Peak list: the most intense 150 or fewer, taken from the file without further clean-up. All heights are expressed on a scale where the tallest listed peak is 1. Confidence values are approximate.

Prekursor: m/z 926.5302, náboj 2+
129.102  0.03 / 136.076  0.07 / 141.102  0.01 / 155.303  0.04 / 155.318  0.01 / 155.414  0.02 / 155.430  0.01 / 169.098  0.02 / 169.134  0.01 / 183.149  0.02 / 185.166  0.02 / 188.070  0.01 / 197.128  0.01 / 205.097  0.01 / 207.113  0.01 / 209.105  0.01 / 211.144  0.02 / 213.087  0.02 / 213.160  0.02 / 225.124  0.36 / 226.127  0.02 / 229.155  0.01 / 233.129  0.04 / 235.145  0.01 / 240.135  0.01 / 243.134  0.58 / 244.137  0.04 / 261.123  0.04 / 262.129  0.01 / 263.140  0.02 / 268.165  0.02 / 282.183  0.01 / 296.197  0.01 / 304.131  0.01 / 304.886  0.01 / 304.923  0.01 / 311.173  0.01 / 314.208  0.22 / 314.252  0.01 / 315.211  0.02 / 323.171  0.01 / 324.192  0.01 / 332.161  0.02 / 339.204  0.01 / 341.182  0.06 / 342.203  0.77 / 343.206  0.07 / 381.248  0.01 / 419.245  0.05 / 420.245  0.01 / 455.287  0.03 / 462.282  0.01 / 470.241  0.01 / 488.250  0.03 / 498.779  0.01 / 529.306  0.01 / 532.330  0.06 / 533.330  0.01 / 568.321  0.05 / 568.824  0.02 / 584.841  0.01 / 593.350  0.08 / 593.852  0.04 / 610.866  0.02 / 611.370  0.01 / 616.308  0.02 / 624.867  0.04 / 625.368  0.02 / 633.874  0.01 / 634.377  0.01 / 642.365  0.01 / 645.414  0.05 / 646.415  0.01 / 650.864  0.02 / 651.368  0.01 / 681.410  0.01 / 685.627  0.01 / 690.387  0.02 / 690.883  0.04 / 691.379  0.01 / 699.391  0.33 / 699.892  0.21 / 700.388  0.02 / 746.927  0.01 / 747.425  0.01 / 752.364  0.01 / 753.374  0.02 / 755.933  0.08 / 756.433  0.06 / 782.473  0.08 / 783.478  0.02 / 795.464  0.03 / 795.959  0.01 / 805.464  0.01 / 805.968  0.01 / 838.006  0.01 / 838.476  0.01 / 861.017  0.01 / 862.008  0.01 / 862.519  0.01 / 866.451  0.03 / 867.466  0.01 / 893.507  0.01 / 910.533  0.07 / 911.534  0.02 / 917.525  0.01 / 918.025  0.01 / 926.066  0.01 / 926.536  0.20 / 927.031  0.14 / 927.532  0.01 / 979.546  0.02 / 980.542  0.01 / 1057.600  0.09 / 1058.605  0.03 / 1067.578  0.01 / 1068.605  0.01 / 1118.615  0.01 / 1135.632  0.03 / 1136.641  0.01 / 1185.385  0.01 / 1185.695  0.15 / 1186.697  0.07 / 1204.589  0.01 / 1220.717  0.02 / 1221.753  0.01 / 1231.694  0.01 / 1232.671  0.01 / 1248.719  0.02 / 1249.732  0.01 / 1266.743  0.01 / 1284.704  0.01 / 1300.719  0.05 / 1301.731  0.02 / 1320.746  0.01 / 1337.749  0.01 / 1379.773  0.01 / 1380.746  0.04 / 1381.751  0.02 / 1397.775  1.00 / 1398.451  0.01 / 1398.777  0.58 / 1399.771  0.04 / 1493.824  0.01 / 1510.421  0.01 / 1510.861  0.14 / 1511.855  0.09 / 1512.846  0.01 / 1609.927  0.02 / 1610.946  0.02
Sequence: [Acetyl]-SLVIPDKFQHILRIM
Probability: 99%
Modifications: acetylation on the N-terminus; Error: +1.0 ppm; Backbone bonds with an ion: 13 of 14; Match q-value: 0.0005; Source protein: Small ribosomal subunit protein uS13 (HERILL_LOCUS12126, A0A7R8UZS3); Protein positions: 2-16; Taxon: Hermetia illucens; Precursor neutral mass: 1851.046 Da
Peak labels:
1397.775 y11
342.203 b3
243.134 b2
1398.777 y11 iso1
225.124 b2-H2O
699.391 y11^2+
314.208 a3
699.892 y11^2+ iso1
926.536 parent^2+
1185.695 y9
1510.861 y12
927.031 parent^2+ iso1
1511.855 y12 iso1
1057.600 y8
782.473 y6
593.350 y9^2+
755.933 y12^2+
343.206 b3 iso1
910.533 y7
1186.697 y9 iso1
341.182 internal PDK
532.330 y4
756.433 y12^2+ iso1
419.245 y3
1300.719 y10
645.414 y5
593.852 y9^2+ iso1
1380.746 y11-NH3
1399.771 y11 iso2
244.137 b2 iso1
690.883 y11-NH3^2+
1058.605 y8 iso1
455.287 b4
795.464 b7
488.250 internal PDKF
185.166 internal LV-CO
263.140 y2
226.127 b2-H2O iso1
213.160 internal LV
1381.751 y11-NH3 iso1
183.149 internal IP-CO
1301.731 y10 iso1
315.211 a3 iso1
1609.927 y13
211.144 internal IP
616.308 internal PDKFQ
783.478 y6 iso1
650.864 y10^2+
911.534 y7 iso1
700.388 y11^2+ iso2
753.374 internal PDKFQH
213.087 internal PD
690.387 y11-H2O^2+
805.464 y13^2+
927.532 parent^2+ iso2
918.025 parent-H2O^2+ iso1
1379.773 y11-H2O
917.525 parent-H2O^2+
584.841 y9-NH3^2+
862.008 y14^2+
533.330 y4 iso1
651.368 y10^2+ iso1
893.507 y7-NH3
805.968 y13^2+ iso1
646.415 y5 iso1
324.192 b3-H2O
747.425 y12-NH3^2+
529.306 y8^2+
1512.846 y12 iso2
1493.824 y12-NH3
691.379 y11-NH3^2+ iso1
746.927 y12-H2O^2+
420.245 y3 iso1

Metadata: The biological source of the sample is Hermetia illucens. Experimental condition: material: whole larvae; time: fifth-instar larvae, 24 h after challenge; treatment: untreated control; extract: 8 M urea lysate, ultrafiltration filtrate (peptides). Enzyme field: none; sample not digested. Instrument and fragmentation method: Q Exactive HF-X, HCD.